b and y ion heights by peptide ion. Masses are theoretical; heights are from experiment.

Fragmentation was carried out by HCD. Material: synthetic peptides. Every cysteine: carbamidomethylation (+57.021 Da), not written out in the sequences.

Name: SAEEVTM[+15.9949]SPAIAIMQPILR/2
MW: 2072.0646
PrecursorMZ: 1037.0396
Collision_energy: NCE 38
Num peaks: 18
159.076 27 b2
175.119 30 y1
288.119 30 b3
288.203 5 y2
417.162 31 b4
498.340 40 y4
516.230 6 b5
617.278 2 b6
626.398 12 y5
757.439 28 y6
764.313 2 b7
870.523 24 y7
941.560 55 y8
1054.644 15 y9
1125.681 8 y10
1222.734 100 y11
1309.766 41 y12
1557.849 2 y14

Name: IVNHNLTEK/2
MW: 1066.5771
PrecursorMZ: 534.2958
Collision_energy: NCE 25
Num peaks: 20
147.113 15 y1
213.160 37 b2
276.155 8 y2
327.203 9 b3
371.198 4 y6++
377.203 9 y3
396.722 1 b7++
428.220 100 y7++
461.243 1 b8++
464.262 6 b4
477.754 65 y8++
490.287 4 y4
578.305 5 b5
604.330 17 y5
691.389 7 b6
741.389 24 y6
792.436 6 b7
855.432 82 y7
921.479 14 b8
954.500 7 y8

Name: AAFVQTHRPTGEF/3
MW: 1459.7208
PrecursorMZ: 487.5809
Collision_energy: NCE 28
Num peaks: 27
143.081 25 b2
166.086 30 y1
290.150 6 b3
295.129 1 y2
352.150 1 y3
389.218 1 b4
422.209 1 y7++
453.198 1 y4
456.246 1 b8++
472.733 3 y8++
517.277 1 b5
536.762 12 y9++
550.251 7 y5
555.296 1 b10++
583.807 2 b11++
586.296 31 y10++
618.325 1 b6
648.328 21 b12++
659.831 100 y11++
695.349 34 y12++
706.352 6 y6
755.383 1 b7
843.411 6 y7
911.485 1 b8
944.458 9 y8
1072.517 5 y9
1171.585 1 y10

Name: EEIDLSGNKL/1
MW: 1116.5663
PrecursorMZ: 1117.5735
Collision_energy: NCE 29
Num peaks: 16
259.092 17 b2
260.197 22 y2
372.177 11 b3
374.240 22 y3
431.261 56 y4
487.203 53 b4
518.293 100 y5
600.288 33 b5
631.377 76 y6
687.320 16 b6
744.341 11 b7
746.404 44 y7
858.384 20 b8
859.488 39 y8
986.479 33 b9
988.531 10 y9

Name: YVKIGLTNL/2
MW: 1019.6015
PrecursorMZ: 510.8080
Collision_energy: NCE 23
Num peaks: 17
132.102 10 y1
246.145 17 y2
263.139 39 b2
347.193 7 y3
388.239 1 b7++
391.234 3 b3
445.261 10 b8++
460.277 1 y4
504.318 5 b4
517.298 3 y5
561.340 2 b5
630.382 10 y6
674.424 11 b6
758.477 100 y7
775.471 16 b7
857.545 9 y8
889.514 16 b8

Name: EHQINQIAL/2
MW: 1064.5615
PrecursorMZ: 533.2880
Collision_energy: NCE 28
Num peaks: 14
132.102 18 y1
203.139 38 y2
267.109 3 b2
311.651 5 b5++
316.223 3 y3
375.680 45 b6++
395.167 8 b3
432.222 13 b7++
467.741 4 b8++
508.251 9 b4
622.294 13 b5
750.353 100 b6
863.437 35 b7
934.474 11 b8

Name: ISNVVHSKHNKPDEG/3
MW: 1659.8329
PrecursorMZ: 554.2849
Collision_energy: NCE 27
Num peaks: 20
201.123 11 b2
315.166 3 b3
398.683 4 y7++
414.235 3 b4
417.162 9 y4
501.778 1 b9++
506.246 3 y9++
513.303 1 b5
545.257 2 y5
574.776 12 y10++
624.310 22 y11++
659.299 3 y6
673.844 12 y12++
728.886 3 b13++
730.866 49 y13++
774.382 100 y14++
796.358 5 y7
865.489 2 b8
1011.485 2 y9
1148.544 2 y10